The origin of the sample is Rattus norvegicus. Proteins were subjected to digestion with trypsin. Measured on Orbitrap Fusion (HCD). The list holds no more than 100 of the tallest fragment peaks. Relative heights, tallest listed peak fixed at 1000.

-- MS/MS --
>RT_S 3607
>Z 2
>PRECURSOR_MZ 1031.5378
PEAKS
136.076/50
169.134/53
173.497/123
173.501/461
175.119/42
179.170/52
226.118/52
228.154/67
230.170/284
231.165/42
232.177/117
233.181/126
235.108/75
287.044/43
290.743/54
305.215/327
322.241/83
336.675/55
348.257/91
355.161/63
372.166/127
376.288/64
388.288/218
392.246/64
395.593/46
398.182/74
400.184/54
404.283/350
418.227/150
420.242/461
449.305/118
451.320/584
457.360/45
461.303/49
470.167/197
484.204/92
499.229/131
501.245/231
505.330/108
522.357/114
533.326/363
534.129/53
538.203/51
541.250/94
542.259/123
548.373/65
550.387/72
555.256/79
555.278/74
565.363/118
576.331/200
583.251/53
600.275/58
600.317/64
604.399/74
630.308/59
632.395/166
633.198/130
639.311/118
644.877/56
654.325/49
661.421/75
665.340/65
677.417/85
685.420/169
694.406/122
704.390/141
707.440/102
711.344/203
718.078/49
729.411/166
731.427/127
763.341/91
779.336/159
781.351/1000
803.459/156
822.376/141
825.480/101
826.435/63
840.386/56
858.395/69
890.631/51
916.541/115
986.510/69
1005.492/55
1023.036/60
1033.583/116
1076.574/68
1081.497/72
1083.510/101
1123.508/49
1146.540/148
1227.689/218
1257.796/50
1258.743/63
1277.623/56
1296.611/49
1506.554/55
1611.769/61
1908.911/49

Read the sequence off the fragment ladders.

Precursor m/z 1031.5378 at 2+ works out to 2061.061 Da neutral mass.

y series, read from the C-terminus, starting from water plus a proton (19.018):
y1 451.320: +432.302 = K(+304.21)
y2 565.363: +114.043 = N
y3 694.406: +129.043 = E
y5 986.510: +292.104 = a gap consistent with E + Y
y6 1146.540: +160.030 = C(+57.02)
Remainder from the last y ion to MH+: 915.53 = a gap that this step does not resolve

b series, reading in from the N-terminus, initial value a proton (1.007):
b1 404.283: +403.276 = V with the terminal +304.21
b2 461.303: +57.020 = G
b3 576.331: +115.028 = D
b4 704.390: +128.059 = Q
b5 803.459: +99.069 = V
b6 916.541: +113.082 = L/I
b7 1076.574: +160.033 = C(+57.02)
b(n) 1611.769: +535.195 = a gap that this step does not resolve
Mass difference, last b ion to MH+ minus H2O: 432.29 = K(+304.21)

So far the sequence reads [TMTpro]-VGDQVLC[Carbamidomethyl][gap 292.104]ENK[TMTpro], with masses in place of the unread parts. Leu and Ile weigh the same, so both are written L.

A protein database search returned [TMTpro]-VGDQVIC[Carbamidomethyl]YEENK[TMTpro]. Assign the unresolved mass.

The gap of 292.104 is YE, calculated 292.106.
Total: 2061.070 Da calculated, 2061.061 Da from the precursor.

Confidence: high, 99%
What each peak is: 451.320 is y1+, 565.363 is y2+, 694.406 is y3+, 986.510 is y5+, 1146.540 is y6+, 404.283 is b1+, 461.303 is b2+, 576.331 is b3+, 704.390 is b4+, 803.459 is b5+, 916.541 is b6+, 1076.574 is b7+, 1611.769 is b11+, 376.288 is a1+, 1023.036 is prec-NH3++, 136.076 is Imm-Y, 305.215 is cleaved tag